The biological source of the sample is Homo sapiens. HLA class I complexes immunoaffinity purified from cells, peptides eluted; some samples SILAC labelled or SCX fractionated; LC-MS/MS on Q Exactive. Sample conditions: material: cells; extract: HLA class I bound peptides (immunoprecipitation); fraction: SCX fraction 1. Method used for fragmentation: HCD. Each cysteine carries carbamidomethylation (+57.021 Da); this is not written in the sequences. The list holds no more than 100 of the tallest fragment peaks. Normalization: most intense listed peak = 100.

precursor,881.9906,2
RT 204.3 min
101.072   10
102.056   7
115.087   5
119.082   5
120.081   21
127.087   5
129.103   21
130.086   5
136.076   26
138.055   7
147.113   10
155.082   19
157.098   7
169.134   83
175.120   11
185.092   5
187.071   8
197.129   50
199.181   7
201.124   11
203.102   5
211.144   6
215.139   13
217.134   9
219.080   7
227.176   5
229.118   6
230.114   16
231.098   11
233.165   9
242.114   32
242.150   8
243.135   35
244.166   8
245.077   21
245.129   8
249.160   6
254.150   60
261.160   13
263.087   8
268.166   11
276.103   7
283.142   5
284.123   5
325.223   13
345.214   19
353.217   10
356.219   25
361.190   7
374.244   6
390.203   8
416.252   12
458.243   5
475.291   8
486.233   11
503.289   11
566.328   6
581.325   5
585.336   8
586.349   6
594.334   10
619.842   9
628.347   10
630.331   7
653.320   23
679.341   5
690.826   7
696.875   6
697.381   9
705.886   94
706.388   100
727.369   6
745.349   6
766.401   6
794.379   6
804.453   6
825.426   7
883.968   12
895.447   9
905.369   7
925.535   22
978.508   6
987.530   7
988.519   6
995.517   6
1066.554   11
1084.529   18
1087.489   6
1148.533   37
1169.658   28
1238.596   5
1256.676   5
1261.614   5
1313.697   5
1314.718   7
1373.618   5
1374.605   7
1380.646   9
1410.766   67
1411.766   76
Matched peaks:
ion	m/z
y1 +K	147.113
y3 +PT	345.214
y4 +A	416.252
y6 +AV	586.349
y9 +PLE	925.535
y11 +PF	1169.658
y11(2+)	585.336
y12 +S	1256.676
y13 +G	1313.697
y14 +P	1410.766
y14(2+)	705.886
b2 +GV	157.098
b3 +P	254.150
b4 +V	353.217
b7 +PGS	594.334
y1-17	130.086
y7-18	697.381
y12-18(2+)	619.842
y14-18(2+)	696.875
a2	129.103
a4	325.223
a7	566.328
PGS internal	242.114
AVA internal	242.150
VAP internal	268.166
PGSPF internal	486.233
E immonium	102.056
F immonium	120.081
y14(2+)+i	706.388
y14+i	1411.766
Suggested sequence: GVPVPGSPFPLEAVAPTK, probability 99%
Mods: none
Elemental formula: C83H131N19O23
Monoisotopic mass: 1761.9665 Da
Precursor mass error: +0.1 ppm
Protein: Filamin-A (FLNA, P21333)